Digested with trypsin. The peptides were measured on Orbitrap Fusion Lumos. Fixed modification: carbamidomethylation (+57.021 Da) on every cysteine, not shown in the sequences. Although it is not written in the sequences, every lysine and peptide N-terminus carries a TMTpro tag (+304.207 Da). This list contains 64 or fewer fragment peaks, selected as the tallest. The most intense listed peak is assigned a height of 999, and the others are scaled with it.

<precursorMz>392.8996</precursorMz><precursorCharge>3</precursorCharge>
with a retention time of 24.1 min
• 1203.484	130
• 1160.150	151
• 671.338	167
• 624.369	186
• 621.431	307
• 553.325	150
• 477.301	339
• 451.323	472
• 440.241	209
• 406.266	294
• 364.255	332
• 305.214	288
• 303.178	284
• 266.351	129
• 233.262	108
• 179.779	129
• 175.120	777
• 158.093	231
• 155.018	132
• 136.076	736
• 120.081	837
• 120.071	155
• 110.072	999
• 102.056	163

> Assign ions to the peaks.
y1 +R (175.120) | y2 +Q (303.178) | y3 +H (440.241) | y4 +L (553.325) | b1 +T (406.266) | b2 +A (477.301) | b3 +F (624.369) | y1-NH3 (158.093) | H immonium (110.072) | F immonium (120.081) | cleaved tag (305.214)

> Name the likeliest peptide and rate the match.
TAFLHQR
Conf.: firm, 99%

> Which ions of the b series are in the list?
b1, b2 and b3.

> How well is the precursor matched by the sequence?
The m/z should be 392.8985 in theory, so the error is +2.9 ppm.